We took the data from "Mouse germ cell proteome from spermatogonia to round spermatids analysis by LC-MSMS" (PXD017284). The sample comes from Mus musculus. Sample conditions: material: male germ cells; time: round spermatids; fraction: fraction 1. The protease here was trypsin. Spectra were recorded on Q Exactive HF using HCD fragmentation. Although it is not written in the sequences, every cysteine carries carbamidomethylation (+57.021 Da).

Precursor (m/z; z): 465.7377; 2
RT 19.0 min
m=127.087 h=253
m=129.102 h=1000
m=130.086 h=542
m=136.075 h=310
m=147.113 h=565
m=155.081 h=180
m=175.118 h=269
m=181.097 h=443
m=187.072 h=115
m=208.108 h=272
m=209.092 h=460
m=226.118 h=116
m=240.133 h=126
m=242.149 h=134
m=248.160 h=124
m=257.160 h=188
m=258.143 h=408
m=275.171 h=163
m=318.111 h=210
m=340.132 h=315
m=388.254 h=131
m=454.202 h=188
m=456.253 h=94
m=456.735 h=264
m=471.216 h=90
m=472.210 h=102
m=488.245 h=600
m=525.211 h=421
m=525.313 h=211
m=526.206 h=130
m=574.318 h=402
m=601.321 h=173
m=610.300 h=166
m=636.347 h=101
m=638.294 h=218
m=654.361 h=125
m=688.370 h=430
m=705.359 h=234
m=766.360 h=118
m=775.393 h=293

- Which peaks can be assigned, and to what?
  [(147.113, "y1"), (275.171, "y2"), (388.254, "y3"), (574.318, "y5"), (705.359, "y6"), (226.118, "b2"), (129.102, "y1-H2O"), (130.086, "y1-NH3"), (257.160, "y2-H2O"), (258.143, "y2-NH3"), (208.108, "b2-H2O"), (209.092, "b2-NH3"), (340.132, "b3-NH3"), (525.211, "b5-H2O"), (638.294, "b6-H2O"), (766.360, "b7-H2O"), (456.735, "p-H2O++"), (187.072, "int(GE)"), (242.149, "int(IQ)"), (318.111, "int(MGE)")]

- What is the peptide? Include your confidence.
  QPMGEIQK
Estimated confidence: high, 99%
Other possibilities: -

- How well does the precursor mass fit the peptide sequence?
  Expected m/z 465.7393; deviation -3.4 ppm.

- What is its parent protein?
  Dynein axonemal assembly factor 1 (Dnaaf1, Q9D2H9), residues 356 to 363.

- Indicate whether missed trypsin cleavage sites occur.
  No site was missed.